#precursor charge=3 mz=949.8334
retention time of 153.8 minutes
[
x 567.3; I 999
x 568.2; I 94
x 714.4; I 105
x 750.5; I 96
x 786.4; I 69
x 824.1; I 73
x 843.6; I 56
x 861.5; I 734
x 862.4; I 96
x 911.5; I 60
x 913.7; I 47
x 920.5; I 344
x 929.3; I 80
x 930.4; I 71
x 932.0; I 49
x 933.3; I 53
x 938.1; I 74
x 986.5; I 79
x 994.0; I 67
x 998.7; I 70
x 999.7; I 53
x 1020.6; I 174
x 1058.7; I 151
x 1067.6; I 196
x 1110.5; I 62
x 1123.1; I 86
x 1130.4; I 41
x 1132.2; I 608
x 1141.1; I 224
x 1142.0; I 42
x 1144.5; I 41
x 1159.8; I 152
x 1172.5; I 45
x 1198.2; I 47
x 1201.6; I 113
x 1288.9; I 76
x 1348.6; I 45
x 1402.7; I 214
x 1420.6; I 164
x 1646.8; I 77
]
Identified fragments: 567.3 = y5; 714.4 = y6; 986.5 = y9; 1201.6 = y11; 1348.6 = y12; 994.0 = y18 2+; 861.5 = b7; 750.5 = b13 2+; 1646.8 = b14; 824.1 = b14 2+; 932.0 = b16 2+; 1067.6 = b19 2+; 1141.1 = b20 2+; 1288.9 = b23 2+; 911.5 = y8-H2O; 786.4 = y14-H2O 2+; 843.6 = b7-H2O; 1058.7 = b19-H2O 2+; 1132.2 = b20-H2O 2+; 568.2 = y5 isotope; 862.4 = b7 isotope
Top candidate: (tmt)-GISSSTVPATQQLFSQGNTFPPTPR (90%)
Modified residues: a TMT 6/10/11-plex tag on the N-terminus | Elemental formula: C123[13C]4H200N33[15N]O40 | Calculated mass: 2846.4766 Da | Cleavages seen: 7 of 24 | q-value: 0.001 | Protein match: Aryl hydrocarbon receptor nuclear translocator (ARNT, P27540) | Taxon: Homo sapiens | Neutral mass: 2846.478 Da | Order not shown by the fragments: G1-V7, P8-L13, S15-Q16, G17-T19, P21-T23, P24-R25

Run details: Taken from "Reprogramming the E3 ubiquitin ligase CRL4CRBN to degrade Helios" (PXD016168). Sampled organism(s): Homo sapiens. Recorded for this sample: run type: fraction series; strain: Jurkat; material: cells; health: T-cell acute lymphoblastic leukemia cell line; time: 4 hours; tmt channels: vehicle (DMSO) x3, ALV1 1 µM, ALV2 1 µM; fraction: 1. Peptides were generated by digestion with trypsin. Peptides were fragmented with CID and the spectra were recorded on Orbitrap Fusion Lumos. Fragment masses are of low resolution, good to about 0.5 m/z.